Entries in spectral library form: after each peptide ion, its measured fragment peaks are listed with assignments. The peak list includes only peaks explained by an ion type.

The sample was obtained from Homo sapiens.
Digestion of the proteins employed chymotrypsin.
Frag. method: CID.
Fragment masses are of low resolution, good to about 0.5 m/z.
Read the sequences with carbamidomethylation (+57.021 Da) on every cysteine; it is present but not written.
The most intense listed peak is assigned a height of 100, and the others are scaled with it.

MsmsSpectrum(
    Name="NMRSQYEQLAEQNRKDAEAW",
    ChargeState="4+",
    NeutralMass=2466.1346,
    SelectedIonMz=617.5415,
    ms2=[
    (1037.47,4,"b8"),
    (926.18,13,"y15++"),
    (909.33,5,"b7"),
    (844.63,25,"y14++"),
    (780.12,100,"y13++"),
    (755.33,71,"b19+++"),
    (741.64,44,"y18+++"),
    (731.65,13,"b18+++ or b12-NH3++"),
    (716.03,55,"y12++"),
    (659.55,84,"y11++"),
    (601.50,5,"b5-NH3 isotope"),
    (600.33,23,"b5-NH3"),
    (575.96,33,"b9++"),
    (519.32,21,"b8++"),
    (455.36,19,"b7++"),
    (205.11,5,"y1")
]
)
Confidence: confident

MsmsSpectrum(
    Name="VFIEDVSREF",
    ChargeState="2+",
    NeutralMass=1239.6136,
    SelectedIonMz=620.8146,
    ms2=[
    (1076.54,12,"b9 isotope"),
    (1075.52,35,"b9"),
    (995.47,15,"y8 isotope"),
    (994.47,45,"y8"),
    (976.43,3,"y8-H2O"),
    (947.49,18,"b8 isotope"),
    (946.52,55,"b8"),
    (882.41,10,"y7 isotope"),
    (881.39,39,"y7"),
    (791.43,2,"b7 isotope"),
    (790.44,5,"b7"),
    (772.38,6,"b7-H2O"),
    (753.33,6,"y6 isotope"),
    (752.33,28,"y6"),
    (734.28,3,"y6-H2O"),
    (704.41,5,"b6 isotope"),
    (703.39,14,"b6"),
    (685.33,4,"b6-H2O"),
    (675.38,3,"a6"),
    (638.35,2,"y5 isotope"),
    (637.31,11,"y5"),
    (611.99,28,"precursor-H2O++"),
    (605.50,3,"b5 isotope"),
    (604.32,10,"b5"),
    (586.31,3,"b5-H2O"),
    (538.41,100,"y4 or b9++"),
    (497.92,16,"y8++"),
    (490.36,2,"b4 isotope"),
    (489.22,11,"b4"),
    (473.92,13,"b8++"),
    (461.30,3,"a4"),
    (452.24,2,"y3 isotope"),
    (451.25,14,"y3"),
    (360.25,7,"b3"),
    (295.16,7,"y2"),
    (277.18,19,"y2-H2O"),
    (247.17,19,"b2"),
    (219.21,12,"a2")
]
)
Confidence: confident

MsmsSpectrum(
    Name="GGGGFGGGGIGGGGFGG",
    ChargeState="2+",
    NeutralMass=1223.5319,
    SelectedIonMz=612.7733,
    ms2=[
    (1092.49,27,"b15"),
    (996.45,5,"y13"),
    (946.43,10,"b14 isotope"),
    (945.46,15,"b14"),
    (888.37,5,"b13"),
    (850.36,20,"y12 isotope"),
    (849.38,39,"y12"),
    (832.42,5,"b12 isotope"),
    (831.36,8,"b12"),
    (793.38,9,"y11 isotope"),
    (792.33,17,"y11"),
    (775.32,11,"b11 isotope"),
    (774.33,20,"b11"),
    (756.26,10,"b11-H2O"),
    (736.33,6,"y10 isotope"),
    (735.37,12,"y10"),
    (717.30,77,"b10"),
    (699.32,26,"b10-H2O"),
    (678.42,10,"y9"),
    (621.40,6,"y8"),
    (586.33,8,"b9-H2O"),
    (547.33,38,"b8"),
    (529.27,5,"b8-H2O"),
    (509.22,36,"y7 isotope"),
    (508.22,100,"y7"),
    (472.21,6,"b7-H2O"),
    (452.22,6,"y6 isotope"),
    (451.21,18,"y6"),
    (415.24,5,"b6-H2O"),
    (394.24,7,"y5"),
    (376.18,28,"b5"),
    (348.14,15,"a5"),
    (280.20,5,"y3")
]
)
Confidence: confident

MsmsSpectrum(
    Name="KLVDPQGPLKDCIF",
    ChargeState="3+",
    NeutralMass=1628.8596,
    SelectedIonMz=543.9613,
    ms2=[
    (733.15,100,"b13++"),
    (676.50,9,"b12++"),
    (535.26,13,"b5-H2O"),
    (488.99,4,"b13+++"),
    (446.81,2,"y7++"),
    (369.72,2,"b7++"),
    (166.09,5,"y1")
]
)
Confidence: confident

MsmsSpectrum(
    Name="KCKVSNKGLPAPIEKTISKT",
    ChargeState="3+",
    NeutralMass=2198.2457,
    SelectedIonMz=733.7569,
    ms2=[
    (1184.69,41,"y11"),
    (1017.60,66,"y9 isotope"),
    (1016.62,95,"y9"),
    (1015.62,49,"b9"),
    (806.58,22,"y7"),
    (677.49,22,"y6"),
    (603.32,63,"b5"),
    (592.70,100,"b11++ or y11++"),
    (549.31,11,"y5")
]
)
Confidence: confident

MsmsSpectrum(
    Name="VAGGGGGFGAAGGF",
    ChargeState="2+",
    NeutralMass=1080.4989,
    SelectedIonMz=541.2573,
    ms2=[
    (917.46,12,"b13 isotope"),
    (916.42,58,"b13"),
    (911.42,3,"y12"),
    (860.44,7,"b12 isotope"),
    (859.41,28,"b12"),
    (854.35,7,"y11"),
    (803.38,13,"b11 isotope"),
    (802.36,67,"b11"),
    (797.37,5,"y10"),
    (740.37,8,"y9"),
    (732.36,11,"b10 isotope"),
    (731.38,56,"b10"),
    (713.34,8,"b10-H2O"),
    (683.33,8,"y8"),
    (661.35,4,"b9 isotope"),
    (660.30,10,"b9"),
    (626.37,10,"y7"),
    (604.18,7,"b8 isotope"),
    (603.31,32,"b8"),
    (585.28,9,"b8-H2O"),
    (532.41,100,"precursor-H2O++"),
    (480.28,5,"y6 isotope"),
    (479.26,38,"y6"),
    (456.28,8,"b7"),
    (422.22,10,"y5"),
    (399.22,3,"b6"),
    (352.15,4,"y4 isotope"),
    (351.17,40,"y4"),
    (342.27,5,"b5"),
    (280.16,25,"y3"),
    (223.18,19,"y2"),
    (166.12,19,"y1")
]
)
Confidence: confident